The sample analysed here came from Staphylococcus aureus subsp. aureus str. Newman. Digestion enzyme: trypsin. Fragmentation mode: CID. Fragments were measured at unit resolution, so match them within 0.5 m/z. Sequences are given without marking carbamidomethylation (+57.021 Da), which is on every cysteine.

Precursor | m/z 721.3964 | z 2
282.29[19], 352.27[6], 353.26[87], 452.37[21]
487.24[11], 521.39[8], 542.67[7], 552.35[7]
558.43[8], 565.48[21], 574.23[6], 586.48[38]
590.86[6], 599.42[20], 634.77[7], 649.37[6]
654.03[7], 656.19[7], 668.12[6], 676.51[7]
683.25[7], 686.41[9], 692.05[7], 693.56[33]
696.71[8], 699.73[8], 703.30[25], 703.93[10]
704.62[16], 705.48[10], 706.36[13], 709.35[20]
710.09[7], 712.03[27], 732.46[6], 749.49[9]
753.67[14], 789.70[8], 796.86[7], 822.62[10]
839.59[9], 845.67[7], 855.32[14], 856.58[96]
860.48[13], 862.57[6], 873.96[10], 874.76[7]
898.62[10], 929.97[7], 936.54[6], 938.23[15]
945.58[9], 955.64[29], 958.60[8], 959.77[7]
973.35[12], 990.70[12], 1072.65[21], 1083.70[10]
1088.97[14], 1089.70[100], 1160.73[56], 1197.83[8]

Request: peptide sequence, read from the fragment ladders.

Precursor m/z = 721.3964, charge = 2+, neutral mass = 1440.778 Da.

y series | from C-terminus | start H2O + H+ (19.018):
y? 282.29: +263.27 = an unresolved gap
y? 353.26: +70.97 = A
y? 452.37: +99.11 = V
y? 565.48: +113.11 = L/I
y? 693.56: +128.08 = K/Q
y? 856.58: +163.02 = Y
y? 955.64: +99.06 = V
y? 1083.70: +128.06 = K/Q
y? 1197.83: +114.13 = N
What is left from the last y ion to MH+: 243.96 = perhaps D + E, or F + P, or L/I + M, or M(+15.99) + P (order unknown)

b fragments, read from the N-terminus, starting with one proton (1.007):
b? 487.24: +486.23 = an unresolved gap
b? 586.48: +99.24 = V
b? 749.49: +163.01 = Y
b? 990.70: +241.21 = perhaps K/Q + L/I (order unknown)
b? 1089.70: +99.00 = V
b? 1160.73: +71.03 = A
Last b -> MH+ - H2O (whole peptide): 263.04 = an unresolved gap

That gives {243.96}N(K/Q)VY(K/Q)LVA{263.27}; these steps do not settle the rest. L is written for L/I.

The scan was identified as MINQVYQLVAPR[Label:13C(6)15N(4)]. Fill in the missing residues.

243.96 Da is MI, whose residues add up to 244.125.
263.27 Da is PR[Label:13C(6)15N(4)], whose residues add up to 263.162.
Whole peptide: calculated 1440.779 Da, measured 1440.778.

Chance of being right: 99%
Identified fragments:
- y2, 282.29
- y3, 353.26
- y4, 452.37
- b4, 487.24
- a5, 558.43
- y5, 565.48
- b5, 586.48
- y10^2, 599.42
- y11^2, 656.19
- y6-NH3, 676.51
- y6, 693.56
- b6-NH3, 732.46
- b6, 749.49
- y7-NH3, 839.59
- y7, 856.58
- b7-NH3, 860.48
- y8, 955.64
- b8, 990.70
- b9-NH3, 1072.65
- y9, 1083.70
- b9, 1089.70
- b10, 1160.73
- y10, 1197.83